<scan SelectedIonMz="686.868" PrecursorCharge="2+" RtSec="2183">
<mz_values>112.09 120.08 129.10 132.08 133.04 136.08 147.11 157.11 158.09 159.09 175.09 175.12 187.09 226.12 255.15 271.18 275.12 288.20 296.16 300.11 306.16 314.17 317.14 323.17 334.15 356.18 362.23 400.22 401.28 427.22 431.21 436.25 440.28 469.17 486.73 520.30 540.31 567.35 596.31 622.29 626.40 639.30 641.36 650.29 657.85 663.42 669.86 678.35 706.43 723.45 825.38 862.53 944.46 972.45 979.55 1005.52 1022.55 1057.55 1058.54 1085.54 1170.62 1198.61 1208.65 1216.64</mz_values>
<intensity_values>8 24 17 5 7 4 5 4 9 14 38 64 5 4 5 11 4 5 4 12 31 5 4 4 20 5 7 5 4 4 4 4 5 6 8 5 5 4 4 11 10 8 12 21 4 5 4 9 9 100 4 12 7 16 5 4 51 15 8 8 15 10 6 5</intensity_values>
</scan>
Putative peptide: FWC(+57.02)RPPQILR 99%
Modifications: carbamidomethylation on C3; Molecular formula: C64H97N19O13S; Explained intensity: 71%; Stretches of unproven order: F1-W2, P6-Q7
Identified fragments: 175.12 y1 | 288.20 y2 | 401.28 y3 | 626.40 y5 | 723.45 y6 | 362.23 y6(2+) | 440.28 y7(2+) | 520.30 y8(2+) | 334.15 b2 | 650.29 b4 | 972.45 b7 | 486.73 b7(2+) | 1085.54 b8 | 1198.61 b9 | 157.11 y1-18 | 158.09 y1-17 | 271.18 y2-17 | 706.43 y6-17 | 862.53 y7-17 | 1022.55 y8-17 | 1208.65 y9-17 | 306.16 a2 | 622.29 a4 | 944.46 a7 | 1170.62 a9 | 678.35 precursor-17(2+) | 226.12 internal PQ | 317.14 internal C(+57.02)R | 323.17 internal PPQ | 436.25 internal PPQI | 112.09 imm. R-17 | 120.08 imm. F | 133.04 imm. C(cam) | 159.09 imm. W

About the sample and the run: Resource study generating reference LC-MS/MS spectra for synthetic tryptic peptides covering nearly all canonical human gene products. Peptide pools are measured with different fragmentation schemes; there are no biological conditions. Fragmentation was done with HCD. Origin: chemical peptide synthesis.